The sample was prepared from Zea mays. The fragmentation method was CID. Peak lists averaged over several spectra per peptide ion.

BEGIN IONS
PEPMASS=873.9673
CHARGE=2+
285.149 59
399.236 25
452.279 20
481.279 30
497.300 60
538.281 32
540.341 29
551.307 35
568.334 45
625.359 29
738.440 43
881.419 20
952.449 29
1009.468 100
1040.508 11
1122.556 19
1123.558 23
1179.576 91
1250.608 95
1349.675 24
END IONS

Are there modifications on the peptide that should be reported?
The answer is no.

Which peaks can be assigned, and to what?
285.149	b(3)
497.300	b(5)
538.281	y(4)
540.341	a(6)
551.307	b(6)-17
568.334	b(6)
625.359	b(7)
738.440	b(8)
881.419	y(7)
952.449	y(8)
1009.468	y(9)
1122.556	y(10)
1123.558	y(10) 13C
1179.576	y(11)
1250.608	y(12)
1349.675	y(13)

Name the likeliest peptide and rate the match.
NLGLVAGLGADEVLDYK, probability 99%

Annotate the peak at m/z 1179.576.
It is y(11) at m/z 1179.576: the last 11 residues (GLGADEVLDYK), charge 1+.

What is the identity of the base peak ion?
That's y(9) at m/z 1009.468, in other words the last 9 residues (GADEVLDYK), charge 1+.